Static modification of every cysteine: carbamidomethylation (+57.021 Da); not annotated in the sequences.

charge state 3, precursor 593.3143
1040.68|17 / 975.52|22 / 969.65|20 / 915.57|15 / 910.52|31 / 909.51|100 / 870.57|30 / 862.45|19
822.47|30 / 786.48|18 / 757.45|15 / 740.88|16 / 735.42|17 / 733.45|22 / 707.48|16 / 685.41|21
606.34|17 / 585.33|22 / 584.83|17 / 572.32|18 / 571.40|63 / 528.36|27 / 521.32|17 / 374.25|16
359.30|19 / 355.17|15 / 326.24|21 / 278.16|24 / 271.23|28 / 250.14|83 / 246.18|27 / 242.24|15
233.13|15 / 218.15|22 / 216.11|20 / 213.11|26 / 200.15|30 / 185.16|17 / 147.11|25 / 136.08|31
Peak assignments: 147.11 = y1 +K, 216.11 = y3 2+ +HM(+15.99), 528.36 = y4 +P, 584.83 = y11 2+, 740.88 = y14 2+ +PTL, 200.15 = b3 +AAG, 271.23 = a4
Rank 1: AAGVPTLVDGAQAVPHM(+15.99)K (0.85)
Mods: oxidation on M17
Monoisotopic mass: 1776.9193 Da
Error: +1.0 ppm
Taxon: Nitrosopumilus maritimus
Observed mass: 1776.921 Da
Order not shown by the fragments: A1-G3, P5-L7, V8-V14, H16-M17

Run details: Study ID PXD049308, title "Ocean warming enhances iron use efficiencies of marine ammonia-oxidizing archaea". The sample material stems from Nitrosopumilus maritimus SCM1. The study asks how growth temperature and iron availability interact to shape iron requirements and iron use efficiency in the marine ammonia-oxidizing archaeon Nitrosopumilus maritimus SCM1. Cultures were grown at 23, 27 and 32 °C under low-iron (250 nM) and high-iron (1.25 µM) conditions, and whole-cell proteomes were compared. Recorded for this sample: strain: SCM1; material: whole cells; medium: trace metal clean medium with 1 mM ammonia. Proteolysis was carried out with trypsin. Acquired on Orbitrap Fusion. Fragment masses are of low resolution, good to about 0.5 m/z.